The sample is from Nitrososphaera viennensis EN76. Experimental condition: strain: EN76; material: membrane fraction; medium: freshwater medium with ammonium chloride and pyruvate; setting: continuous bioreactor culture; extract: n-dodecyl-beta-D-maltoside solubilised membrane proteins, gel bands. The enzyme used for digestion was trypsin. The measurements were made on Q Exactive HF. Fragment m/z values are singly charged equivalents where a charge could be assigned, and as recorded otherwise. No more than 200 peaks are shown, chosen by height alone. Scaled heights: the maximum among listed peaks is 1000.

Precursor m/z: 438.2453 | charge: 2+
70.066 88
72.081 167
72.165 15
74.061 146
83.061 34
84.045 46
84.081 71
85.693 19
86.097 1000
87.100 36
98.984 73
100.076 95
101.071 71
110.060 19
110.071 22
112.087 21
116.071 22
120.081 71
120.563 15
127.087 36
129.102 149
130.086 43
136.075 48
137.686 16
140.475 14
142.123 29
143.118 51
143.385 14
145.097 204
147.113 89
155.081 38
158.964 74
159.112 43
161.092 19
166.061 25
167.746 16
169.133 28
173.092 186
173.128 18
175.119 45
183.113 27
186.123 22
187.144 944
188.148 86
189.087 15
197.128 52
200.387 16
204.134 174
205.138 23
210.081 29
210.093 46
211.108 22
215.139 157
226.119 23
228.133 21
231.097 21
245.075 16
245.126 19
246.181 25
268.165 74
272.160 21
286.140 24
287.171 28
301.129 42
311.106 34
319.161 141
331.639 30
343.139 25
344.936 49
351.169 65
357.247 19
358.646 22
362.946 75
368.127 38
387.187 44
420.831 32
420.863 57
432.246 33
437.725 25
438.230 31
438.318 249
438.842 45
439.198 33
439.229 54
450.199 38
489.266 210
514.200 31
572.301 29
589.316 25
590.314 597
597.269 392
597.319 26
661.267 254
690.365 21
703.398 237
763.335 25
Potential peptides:
1) ATITGIDGK, probability 99%
Formula: C37H66N10O14; Monoisotopic mass: 874.4760 Da; Mass error: +0.1 ppm; Explained intensity: 59%; Backbone bonds with an ion: 7 of 8; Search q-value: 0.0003; Neutral mass: 874.476 Da
Ions assigned: 74.061 is imm T, 84.081 is imm K-17, 86.097 is imm L/I, 87.100 is imm L/I M+1, 129.102 is y1-18, 130.086 is y1-17, 145.097 is a2, 147.113 is y1, 155.081 is b2-18, 173.092 is b2, 186.123 is y2-18, 187.144 is int. TI-28, 188.148 is int. TI-28 M+1, 197.128 is int. TI-18, 204.134 is y2, 205.138 is y2 M+1, 215.139 is int. TI, 268.165 is b3-18, 272.160 is int. ITG, 286.140 is int. GID, 319.161 is y3, 387.187 is int. TGID, 432.246 is y4, 489.266 is y5, 572.301 is y6-18, 590.314 is y6, 703.398 is y7